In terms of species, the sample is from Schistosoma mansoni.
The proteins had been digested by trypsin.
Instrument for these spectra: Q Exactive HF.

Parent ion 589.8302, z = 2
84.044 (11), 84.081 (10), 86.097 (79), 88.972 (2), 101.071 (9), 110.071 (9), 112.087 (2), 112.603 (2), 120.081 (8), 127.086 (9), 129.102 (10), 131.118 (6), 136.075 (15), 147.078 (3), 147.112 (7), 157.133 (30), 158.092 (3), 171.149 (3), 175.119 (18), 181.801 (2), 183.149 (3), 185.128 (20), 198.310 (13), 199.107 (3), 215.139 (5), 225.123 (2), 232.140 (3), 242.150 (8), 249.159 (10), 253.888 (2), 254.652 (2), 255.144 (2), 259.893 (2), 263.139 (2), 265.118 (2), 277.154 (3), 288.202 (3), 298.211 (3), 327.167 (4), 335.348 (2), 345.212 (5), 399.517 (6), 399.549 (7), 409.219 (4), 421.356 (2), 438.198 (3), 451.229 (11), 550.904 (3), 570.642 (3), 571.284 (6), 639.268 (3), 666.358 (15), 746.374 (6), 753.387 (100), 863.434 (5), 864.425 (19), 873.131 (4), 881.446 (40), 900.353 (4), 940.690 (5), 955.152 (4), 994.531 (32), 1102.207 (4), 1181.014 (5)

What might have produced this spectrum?
AILQSGSLYAR
Posterior probability: 99%

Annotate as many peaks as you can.
m/z 84.04: imm(Q-NH3)
m/z 86.10: imm(L/I)
m/z 101.07: imm(Q)
m/z 112.09: imm(R-NH3)
m/z 136.08: imm(Y)
m/z 157.13: a2
m/z 158.09: y1-NH3
m/z 175.12: y1
m/z 185.13: b2
m/z 242.15: internal LQ
m/z 249.16: internal LY-CO
m/z 277.15: internal LY
m/z 298.21: b3
m/z 409.22: y3
m/z 666.36: y6
m/z 753.39: y7
m/z 863.43: y8-H2O
m/z 864.43: y8-NH3
m/z 881.45: y8
m/z 994.53: y9

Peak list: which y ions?
y1, y3, y6, y7, y8 and y9.

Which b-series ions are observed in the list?
b2 and b3.

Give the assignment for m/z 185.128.
You are looking at b2 at m/z 185.128, which corresponds to the first 2 residues (AI), charge 1+.